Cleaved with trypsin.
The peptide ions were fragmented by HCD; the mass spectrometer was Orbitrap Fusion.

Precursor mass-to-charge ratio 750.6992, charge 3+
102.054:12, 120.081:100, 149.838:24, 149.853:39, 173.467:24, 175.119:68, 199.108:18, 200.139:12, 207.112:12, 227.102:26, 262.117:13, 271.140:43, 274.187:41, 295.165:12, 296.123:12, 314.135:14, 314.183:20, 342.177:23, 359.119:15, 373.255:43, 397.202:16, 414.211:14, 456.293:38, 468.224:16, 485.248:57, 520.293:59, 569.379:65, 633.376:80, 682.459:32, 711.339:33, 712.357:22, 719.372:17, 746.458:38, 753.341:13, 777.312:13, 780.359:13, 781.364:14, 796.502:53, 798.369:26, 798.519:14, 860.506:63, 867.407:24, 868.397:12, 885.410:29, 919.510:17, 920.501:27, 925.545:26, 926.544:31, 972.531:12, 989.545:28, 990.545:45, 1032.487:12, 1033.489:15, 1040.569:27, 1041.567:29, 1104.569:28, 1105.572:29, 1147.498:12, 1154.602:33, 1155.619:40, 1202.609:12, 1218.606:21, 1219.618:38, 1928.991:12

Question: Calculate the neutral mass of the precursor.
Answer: The expression (m/z − 1.00728) × 3 evaluates to 2249.076 Da.

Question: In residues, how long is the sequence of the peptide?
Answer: Residue count: 19.

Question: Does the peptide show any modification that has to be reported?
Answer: Yes, it is modified: a diglycine remnant of ubiquitin on K2 and oxidation on M16.

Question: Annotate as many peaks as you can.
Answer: 120.081 [F immonium]; 633.376 [y5]; 175.119 [y1]; 569.379 [y5-64]; 860.506 [y7]; 520.293 [y4]; 485.248 [b4]; 796.502 [y7-64]; 373.255 [y3]; 274.187 [y2]; 456.293 [y4-64]; 746.458 [y6]; 711.339 [b6]; 682.459 [y6-64]; 1041.567 [y9-64 isotope]; 1105.572 [y9 isotope]; 885.410 [b8]; 989.545 [y8]; 1104.569 [y9]; 1040.569 [y9-64]; 227.102 [int PE]; 798.369 [b7]; 925.545 [y8-64]; 867.407 [b8-18]; 1218.606 [y10]; 314.183 [b2]; 199.108 [int PE-28]; 468.224 [b4-17]; 1033.489 [b9 isotope]; 359.119 [int NDE]; 314.135 [int PES]; 414.211 [int K[GG]GN]; 262.117 [int FN]; 780.359 [b7-18]; 1032.487 [b9]; 868.397 [b8-17]; 102.054 [E immonium]; 296.123 [int PES-18]; 972.531 [y8-17]

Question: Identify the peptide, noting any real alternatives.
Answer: {"AK[GG]GNPESSFNDENLLM[Oxidation]VVR": "99%"}

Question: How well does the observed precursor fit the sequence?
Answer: m/z (calc) = 750.6988; error = +0.5 ppm.

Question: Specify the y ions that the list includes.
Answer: y1, y2, y3, y4, y5, y6, y7, y8, y9 and y10.

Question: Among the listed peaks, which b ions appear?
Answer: b2, b4, b6, b7, b8 and b9.

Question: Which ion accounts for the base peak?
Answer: m/z: 120.081 | Ion: F immonium | Description: the immonium ion of phenylalanine